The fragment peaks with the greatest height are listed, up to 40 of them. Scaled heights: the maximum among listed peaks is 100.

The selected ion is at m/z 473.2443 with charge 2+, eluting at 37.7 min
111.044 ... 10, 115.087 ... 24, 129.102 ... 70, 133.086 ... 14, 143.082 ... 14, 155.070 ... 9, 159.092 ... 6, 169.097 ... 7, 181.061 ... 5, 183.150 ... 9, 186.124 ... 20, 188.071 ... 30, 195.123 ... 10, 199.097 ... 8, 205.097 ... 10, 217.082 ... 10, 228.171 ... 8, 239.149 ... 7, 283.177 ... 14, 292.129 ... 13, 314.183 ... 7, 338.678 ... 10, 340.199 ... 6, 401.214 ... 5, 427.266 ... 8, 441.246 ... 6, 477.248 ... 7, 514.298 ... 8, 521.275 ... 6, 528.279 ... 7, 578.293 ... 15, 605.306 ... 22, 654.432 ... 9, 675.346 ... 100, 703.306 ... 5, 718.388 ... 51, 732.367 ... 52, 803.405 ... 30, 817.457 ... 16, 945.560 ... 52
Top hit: AAAGPGKTSW
Estimated confidence: 99%
Elemental formula: C42H64N12O13; Intensity explained: 43%; Backbone bonds with an ion: 7 of 9; Taxon: Homo sapiens; Measured neutral mass: 944.474 Da; Residues whose order the peaks leave open: K7-T8
Annotation:
111.044 ... 10 = n/a, 115.087 ... 24 = a2+, 129.102 ... 70 = n/a, 133.086 ... 14 = n/a, 143.082 ... 14 = b2+, 155.070 ... 9 = n/a, 159.092 ... 6 = imm(W), 169.097 ... 7 = n/a, 181.061 ... 5 = n/a, 183.150 ... 9 = n/a, 186.124 ... 20 = a3+, 188.071 ... 30 = n/a, 195.123 ... 10 = n/a, 199.097 ... 8 = n/a, 205.097 ... 10 = y1+, 217.082 ... 10 = n/a, 228.171 ... 8 = n/a, 239.149 ... 7 = n/a, 283.177 ... 14 = internal-PGK, 292.129 ... 13 = y2+, 314.183 ... 7 = n/a, 338.678 ... 10 = n/a, 340.199 ... 6 = internal-GPGK, 401.214 ... 5 = n/a, 427.266 ... 8 = n/a, 441.246 ... 6 = n/a, 477.248 ... 7 = n/a, 514.298 ... 8 = n/a, 521.275 ... 6 = y4+, 528.279 ... 7 = n/a, 578.293 ... 15 = y5+, 605.306 ... 22 = n/a, 654.432 ... 9 = n/a, 675.346 ... 100 = y6+, 703.306 ... 5 = n/a, 718.388 ... 51 = n/a, 732.367 ... 52 = y7+, 803.405 ... 30 = y8+, 817.457 ... 16 = n/a, 945.560 ... 52 = n/a
Looks chimeric with: KVIGAGKSW (2+), giving 228.171 -> b2+ | 477.248 -> y4+ | 605.306 -> y6+ | 654.432 -> b7+ | 718.388 -> y7+ | 817.457 -> y8+

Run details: Species: Homo sapiens. Recorded for this sample: material: primary tumor tissue (large intestine); clinical group: colorectal adenocarcinoma; extract: HLA class I peptides (W6/32 immunoprecipitation). Data were acquired on peptides that had not been treated with a protease. The mass spectrometer was Orbitrap Ascend.